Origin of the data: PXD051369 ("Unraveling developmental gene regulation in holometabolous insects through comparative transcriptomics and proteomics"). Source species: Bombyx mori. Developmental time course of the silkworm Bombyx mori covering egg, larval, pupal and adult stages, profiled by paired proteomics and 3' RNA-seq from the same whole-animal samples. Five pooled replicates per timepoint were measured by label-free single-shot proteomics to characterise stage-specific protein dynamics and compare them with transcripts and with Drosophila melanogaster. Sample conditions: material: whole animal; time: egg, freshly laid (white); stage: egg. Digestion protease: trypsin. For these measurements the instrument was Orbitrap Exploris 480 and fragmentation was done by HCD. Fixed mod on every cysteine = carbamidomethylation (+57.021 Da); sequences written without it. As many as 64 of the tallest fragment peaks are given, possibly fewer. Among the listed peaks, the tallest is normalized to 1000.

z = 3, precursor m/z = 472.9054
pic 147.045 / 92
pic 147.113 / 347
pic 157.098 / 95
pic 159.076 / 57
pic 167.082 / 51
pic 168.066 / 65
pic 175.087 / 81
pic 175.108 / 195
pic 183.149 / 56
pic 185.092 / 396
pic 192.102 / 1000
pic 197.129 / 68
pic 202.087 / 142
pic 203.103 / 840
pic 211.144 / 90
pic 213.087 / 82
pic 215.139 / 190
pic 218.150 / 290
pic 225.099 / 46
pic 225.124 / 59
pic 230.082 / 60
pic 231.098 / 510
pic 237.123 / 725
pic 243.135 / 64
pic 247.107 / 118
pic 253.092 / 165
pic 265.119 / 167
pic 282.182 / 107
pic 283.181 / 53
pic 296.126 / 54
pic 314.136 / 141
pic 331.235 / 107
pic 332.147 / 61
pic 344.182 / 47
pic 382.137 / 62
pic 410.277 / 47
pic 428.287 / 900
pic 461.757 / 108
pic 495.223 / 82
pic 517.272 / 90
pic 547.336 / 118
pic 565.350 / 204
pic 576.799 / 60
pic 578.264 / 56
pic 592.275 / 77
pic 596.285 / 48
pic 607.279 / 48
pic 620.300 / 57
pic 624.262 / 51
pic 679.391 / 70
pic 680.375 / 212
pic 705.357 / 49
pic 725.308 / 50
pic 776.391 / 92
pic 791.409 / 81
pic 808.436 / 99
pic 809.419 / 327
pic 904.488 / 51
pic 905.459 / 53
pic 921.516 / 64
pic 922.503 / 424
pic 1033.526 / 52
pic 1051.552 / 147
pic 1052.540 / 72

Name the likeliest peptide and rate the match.
YTTELEN(+0.98)HPLAK (0.98)

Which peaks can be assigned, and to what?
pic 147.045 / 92 ?
pic 147.113 / 347 y1+
pic 157.098 / 95 ?
pic 159.076 / 57 ?
pic 167.082 / 51 ?
pic 168.066 / 65 ?
pic 175.087 / 81 ?
pic 175.108 / 195 TT-CO internal
pic 183.149 / 56 PL-CO internal
pic 185.092 / 396 TT-H2O internal
pic 192.102 / 1000 ?
pic 197.129 / 68 ?
pic 202.087 / 142 ?
pic 203.103 / 840 TT internal
pic 211.144 / 90 PL internal
pic 213.087 / 82 TE-H2O internal
pic 215.139 / 190 EL-CO internal
pic 218.150 / 290 y2+
pic 225.099 / 46 N(+0.98)H-CO internal
pic 225.124 / 59 EL-H2O internal
pic 230.082 / 60 ?
pic 231.098 / 510 TE internal
pic 237.123 / 725 a2+
pic 243.135 / 64 EL internal
pic 247.107 / 118 b2-H2O+
pic 253.092 / 165 N(+0.98)H internal
pic 265.119 / 167 b2+
pic 282.182 / 107 PLA internal
pic 283.181 / 53 y5++
pic 296.126 / 54 ?
pic 314.136 / 141 TTE-H2O internal
pic 331.235 / 107 y3+
pic 332.147 / 61 TTE internal
pic 344.182 / 47 TEL internal
pic 382.137 / 62 EN(+0.98)H internal
pic 410.277 / 47 y4-H2O+
pic 428.287 / 900 y4+
pic 461.757 / 108 y8++
pic 495.223 / 82 b8++
pic 517.272 / 90 y9-H2O++
pic 547.336 / 118 ?
pic 565.350 / 204 y5+
pic 576.799 / 60 y10++
pic 578.264 / 56 ?
pic 592.275 / 77 ?
pic 596.285 / 48 ?
pic 607.279 / 48 ?
pic 620.300 / 57 ?
pic 624.262 / 51 ?
pic 679.391 / 70 ?
pic 680.375 / 212 y6+
pic 705.357 / 49 ?
pic 725.308 / 50 ?
pic 776.391 / 92 ?
pic 791.409 / 81 y7-H2O+
pic 808.436 / 99 ?
pic 809.419 / 327 y7+
pic 904.488 / 51 y8-H2O+
pic 905.459 / 53 y8-NH3+
pic 921.516 / 64 ?
pic 922.503 / 424 y8+
pic 1033.526 / 52 y9-H2O+
pic 1051.552 / 147 y9+
pic 1052.540 / 72 ?

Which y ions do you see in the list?
y1, y2, y3, y4, y5, y6, y7, y8, y9 and y10.

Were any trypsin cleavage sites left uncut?
Missed sites: 0.